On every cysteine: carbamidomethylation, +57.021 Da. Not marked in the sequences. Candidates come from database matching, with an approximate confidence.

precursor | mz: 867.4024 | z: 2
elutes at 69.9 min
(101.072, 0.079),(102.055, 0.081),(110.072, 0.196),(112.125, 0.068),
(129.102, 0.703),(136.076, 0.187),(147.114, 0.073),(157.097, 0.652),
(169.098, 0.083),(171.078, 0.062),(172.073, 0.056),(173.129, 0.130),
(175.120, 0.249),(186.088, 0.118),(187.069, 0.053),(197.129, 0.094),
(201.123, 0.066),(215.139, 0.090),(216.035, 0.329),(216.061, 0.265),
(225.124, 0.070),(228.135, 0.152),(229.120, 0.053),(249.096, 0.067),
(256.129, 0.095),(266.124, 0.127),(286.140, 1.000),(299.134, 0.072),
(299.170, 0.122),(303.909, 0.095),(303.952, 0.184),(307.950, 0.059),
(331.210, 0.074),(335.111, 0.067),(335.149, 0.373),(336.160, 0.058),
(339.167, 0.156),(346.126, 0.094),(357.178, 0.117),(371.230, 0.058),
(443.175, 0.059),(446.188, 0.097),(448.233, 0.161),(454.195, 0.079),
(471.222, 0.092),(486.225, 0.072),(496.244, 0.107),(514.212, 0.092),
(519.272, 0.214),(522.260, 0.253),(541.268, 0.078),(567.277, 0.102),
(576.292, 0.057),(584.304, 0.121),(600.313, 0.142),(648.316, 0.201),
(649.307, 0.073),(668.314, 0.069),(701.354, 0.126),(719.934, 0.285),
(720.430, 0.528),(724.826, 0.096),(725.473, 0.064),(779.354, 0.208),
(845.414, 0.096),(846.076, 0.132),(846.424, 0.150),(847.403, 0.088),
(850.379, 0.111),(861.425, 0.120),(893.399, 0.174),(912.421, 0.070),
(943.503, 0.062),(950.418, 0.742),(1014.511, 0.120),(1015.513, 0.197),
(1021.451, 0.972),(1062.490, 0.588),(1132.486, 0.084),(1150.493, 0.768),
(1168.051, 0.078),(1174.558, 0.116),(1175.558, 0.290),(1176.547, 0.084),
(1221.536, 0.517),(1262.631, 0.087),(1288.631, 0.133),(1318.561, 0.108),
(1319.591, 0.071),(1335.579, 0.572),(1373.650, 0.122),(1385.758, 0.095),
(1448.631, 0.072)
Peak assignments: 175.120 y1+; 335.149 y2+; 448.233 y3+; 519.272 y4+; 648.316 y5+; 779.354 y6+; 893.399 y7+; 950.418 y8+; 1021.451 y9+; 1150.493 y10+; 1221.536 y11+; 1335.579 y12+; 157.097 b2+; 286.140 b3+; 584.304 b6+; 1132.486 y10-H2O+; 1318.561 y12-NH3+; 496.244 b5-NH3+; 567.277 b6-NH3+; 129.102 a2+; 172.073 internal-GN; 186.088 internal-NA; 201.123 internal-VE-CO; 228.135 internal-IN; 229.120 internal-VE; 299.170 internal-INA; 339.167 internal-EIN-H2O; 357.178 internal-EIN; 102.055 Imm-E
Candidate: GVEINAEAGNMEAICR (0.99)
Modified residues: only the fixed ones; Chemical formula: C69H116N22O26S2; Cleavages seen: 14 of 15; From protein: Delta-sarcoglycan (Sgcd, P82347); Position in protein: 206-221; Observed mass: 1732.790 Da; Residues whose order the peaks leave open: G1-V2

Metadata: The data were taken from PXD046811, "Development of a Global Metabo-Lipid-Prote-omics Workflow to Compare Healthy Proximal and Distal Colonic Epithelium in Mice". Derived from Mus musculus. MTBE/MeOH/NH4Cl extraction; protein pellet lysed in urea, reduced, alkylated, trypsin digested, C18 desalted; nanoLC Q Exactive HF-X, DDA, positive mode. The protein sample was treated with trypsin for digestion. Instrument: Q Exactive HF-X; fragmentation: HCD.